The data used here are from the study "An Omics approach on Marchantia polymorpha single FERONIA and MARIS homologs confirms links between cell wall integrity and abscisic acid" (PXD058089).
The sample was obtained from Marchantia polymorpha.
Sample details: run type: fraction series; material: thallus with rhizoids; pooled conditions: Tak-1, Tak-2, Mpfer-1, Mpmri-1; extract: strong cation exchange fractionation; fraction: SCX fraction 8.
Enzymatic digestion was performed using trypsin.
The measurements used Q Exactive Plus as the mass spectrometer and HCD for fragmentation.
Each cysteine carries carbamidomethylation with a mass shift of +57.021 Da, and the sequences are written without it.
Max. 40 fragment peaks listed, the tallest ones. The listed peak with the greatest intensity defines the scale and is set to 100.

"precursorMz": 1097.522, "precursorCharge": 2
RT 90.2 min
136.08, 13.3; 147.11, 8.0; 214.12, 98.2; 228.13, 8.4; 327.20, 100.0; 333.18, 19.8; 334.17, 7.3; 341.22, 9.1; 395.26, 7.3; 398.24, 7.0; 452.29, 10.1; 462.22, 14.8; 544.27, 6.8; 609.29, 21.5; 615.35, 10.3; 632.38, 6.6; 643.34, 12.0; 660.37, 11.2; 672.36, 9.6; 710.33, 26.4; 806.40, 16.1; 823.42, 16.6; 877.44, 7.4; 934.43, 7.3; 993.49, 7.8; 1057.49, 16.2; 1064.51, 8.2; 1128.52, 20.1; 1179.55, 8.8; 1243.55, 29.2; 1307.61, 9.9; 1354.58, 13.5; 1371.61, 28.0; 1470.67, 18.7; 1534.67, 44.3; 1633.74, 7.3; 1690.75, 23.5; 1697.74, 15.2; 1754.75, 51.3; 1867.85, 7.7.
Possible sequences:
1) VNLLGYYQDASM(ox)LTFEGEK: 0.99
Mods: oxidation on M12; Elemental formula: C98H148N22O33S; Monoisotopic mass: 2193.0300 Da; Matched intensity: 86%; Cleavages seen: 14 of 18; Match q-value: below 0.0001; Measured neutral mass: 2193.029 Da; Order not fixed by the main ion series: V1-N2, Y7-Q8, S11-M12, G17-E18
Annotation:
327.20: b3
214.12: b2
1754.75: y15
1534.67: y13
1243.55: y11
710.33: y6
1690.75: y15-CH4SO
609.29: y5
1128.52: y10
333.18: y3
1470.67: y13-CH4SO
823.42: y7
1057.49: y9
806.40: b7-NH3
1697.74: y14
462.22: y4
136.08: immonium Y
643.34: b6-NH3
660.37: b6
1307.61: y12-CH4SO
341.22: internal NLL
1179.55: y11-CH4SO
228.13: internal NL
1064.51: y10-CH4SO
147.11: y1
993.49: y9-CH4SO
1867.85: y16
334.17: internal LGY
1633.74: y14-CH4SO
398.24: internal NLLG